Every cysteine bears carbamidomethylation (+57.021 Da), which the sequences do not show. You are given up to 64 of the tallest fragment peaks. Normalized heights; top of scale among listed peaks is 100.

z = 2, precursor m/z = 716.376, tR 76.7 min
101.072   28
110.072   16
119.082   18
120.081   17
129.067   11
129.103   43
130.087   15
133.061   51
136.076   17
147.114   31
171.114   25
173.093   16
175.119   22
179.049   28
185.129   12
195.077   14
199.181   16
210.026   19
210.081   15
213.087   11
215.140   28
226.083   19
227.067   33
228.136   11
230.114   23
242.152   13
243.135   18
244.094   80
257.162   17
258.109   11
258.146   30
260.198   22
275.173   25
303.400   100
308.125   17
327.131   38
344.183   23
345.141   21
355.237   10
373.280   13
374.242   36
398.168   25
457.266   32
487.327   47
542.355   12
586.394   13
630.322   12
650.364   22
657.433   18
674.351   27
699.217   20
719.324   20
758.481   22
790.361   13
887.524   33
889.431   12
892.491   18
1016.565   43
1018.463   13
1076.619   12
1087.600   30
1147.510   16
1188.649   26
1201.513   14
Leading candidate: DQTAEETAVLVQK (prob. 0.99)
Share of listed intensity explained: 45% | Bond coverage: 11 of 12 | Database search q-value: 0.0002 | Protein match: Sorbitol dehydrogenase (Sord1, Q960H1) | Species: Drosophila melanogaster | Observed mass: 1430.737 Da
Peaks accounted for: 101.072 [imm. Q], 129.103 [y_1-H2O+], 130.087 [y_1-NH3+], 147.114 [y_1+], 226.083 [b_2-H2O+], 227.067 [b_2-NH3+], 244.094 [b_2+], 257.162 [y_2-H2O+], 258.146 [y_2-NH3+], 275.173 [y_2+], 327.131 [b_3-H2O+], 345.141 [b_3+], 374.242 [y_3+], 398.168 [b_4-H2O+], 487.327 [y_4+], 586.394 [y_5+], 657.433 [y_6+], 758.481 [y_7+], 887.524 [y_8+], 1016.565 [y_9+], 1087.600 [y_10+], 1188.649 [y_11+]

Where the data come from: The material is from Drosophila melanogaster. Protein cleavage by trypsin. Method used for fragmentation: HCD.